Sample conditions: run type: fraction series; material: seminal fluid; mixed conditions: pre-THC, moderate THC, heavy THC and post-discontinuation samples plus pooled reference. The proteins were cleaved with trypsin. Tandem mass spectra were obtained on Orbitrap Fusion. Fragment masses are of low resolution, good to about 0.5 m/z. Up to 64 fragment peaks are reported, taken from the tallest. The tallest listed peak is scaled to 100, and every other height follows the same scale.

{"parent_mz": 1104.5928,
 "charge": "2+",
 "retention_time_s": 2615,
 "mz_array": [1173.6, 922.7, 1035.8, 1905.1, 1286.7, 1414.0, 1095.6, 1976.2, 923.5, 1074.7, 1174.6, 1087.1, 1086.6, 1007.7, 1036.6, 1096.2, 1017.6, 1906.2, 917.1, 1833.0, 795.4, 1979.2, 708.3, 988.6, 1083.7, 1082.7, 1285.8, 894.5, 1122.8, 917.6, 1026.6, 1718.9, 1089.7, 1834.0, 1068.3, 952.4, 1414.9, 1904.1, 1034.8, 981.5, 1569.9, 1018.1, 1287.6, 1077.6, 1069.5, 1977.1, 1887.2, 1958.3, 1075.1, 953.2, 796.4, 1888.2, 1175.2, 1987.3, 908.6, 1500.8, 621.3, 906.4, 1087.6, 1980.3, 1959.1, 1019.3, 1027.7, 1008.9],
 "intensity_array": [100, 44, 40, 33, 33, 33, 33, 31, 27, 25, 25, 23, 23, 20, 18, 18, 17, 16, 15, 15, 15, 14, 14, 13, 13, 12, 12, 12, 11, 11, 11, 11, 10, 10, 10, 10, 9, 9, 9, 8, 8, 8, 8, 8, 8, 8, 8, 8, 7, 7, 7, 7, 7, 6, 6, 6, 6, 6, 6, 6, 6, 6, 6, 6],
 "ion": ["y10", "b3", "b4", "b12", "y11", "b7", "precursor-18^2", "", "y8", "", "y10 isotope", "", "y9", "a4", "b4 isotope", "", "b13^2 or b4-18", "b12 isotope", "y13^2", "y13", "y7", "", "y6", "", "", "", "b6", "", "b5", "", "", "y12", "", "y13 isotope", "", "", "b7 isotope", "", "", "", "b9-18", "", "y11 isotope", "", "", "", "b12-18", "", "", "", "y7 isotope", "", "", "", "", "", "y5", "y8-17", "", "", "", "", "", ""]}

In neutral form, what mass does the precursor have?
2207.171 Da = 2 × (m/z − 1.00728).

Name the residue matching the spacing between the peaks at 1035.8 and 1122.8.
The spacing comes out at 87.0. That corresponds to serine (S), residue mass 87.0.

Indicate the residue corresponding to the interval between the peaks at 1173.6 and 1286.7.
The gap amounts to 113.1; the matching residue is leucine or isoleucine (L/I) at residue mass 113.1.

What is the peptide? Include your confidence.
(tmtpro)-ANK(tmtpro)ISYQSSSTEER (confidence 0.99)